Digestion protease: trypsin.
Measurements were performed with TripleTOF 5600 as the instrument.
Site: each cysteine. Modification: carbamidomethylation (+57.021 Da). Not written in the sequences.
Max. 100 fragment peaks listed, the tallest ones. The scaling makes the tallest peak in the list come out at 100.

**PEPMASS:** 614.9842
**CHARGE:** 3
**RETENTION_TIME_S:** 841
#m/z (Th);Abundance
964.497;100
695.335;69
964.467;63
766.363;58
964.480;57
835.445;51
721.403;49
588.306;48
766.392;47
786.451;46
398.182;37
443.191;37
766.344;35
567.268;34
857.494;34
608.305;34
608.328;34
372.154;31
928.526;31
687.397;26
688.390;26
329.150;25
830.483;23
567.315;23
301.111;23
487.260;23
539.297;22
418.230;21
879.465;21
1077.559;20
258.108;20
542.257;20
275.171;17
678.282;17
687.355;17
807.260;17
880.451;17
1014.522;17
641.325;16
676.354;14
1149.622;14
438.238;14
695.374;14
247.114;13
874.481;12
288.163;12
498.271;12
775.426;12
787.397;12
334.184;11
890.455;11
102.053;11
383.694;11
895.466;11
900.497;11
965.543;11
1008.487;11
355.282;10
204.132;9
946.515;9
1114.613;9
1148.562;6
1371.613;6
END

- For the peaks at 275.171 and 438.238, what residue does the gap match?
  The gap amounts to 163.067; the matching residue is tyrosine (Y) at residue mass 163.063.

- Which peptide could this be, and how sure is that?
  M(ox)IHPIINELAQEYAGK (prob. 95%)

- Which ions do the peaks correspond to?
  204.132 (y2), 275.171 (y3), 438.238 (y4), 567.268 (y5), 695.335 (y6), 766.363 (y7), 383.694 (y7++), 879.465 (y8), 1008.487 (y9), 398.182 (b3), 608.328 (b5), 721.403 (b6), 835.445 (b7), 418.230 (b7++), 964.497 (b8), 1077.559 (b9), 539.297 (b9++), 900.497 (b8-CH4SO), 567.315 (int(PIINE)), 102.053 (Imm-E)

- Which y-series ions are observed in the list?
  y2, y3, y4, y5, y6, y7, y8 and y9.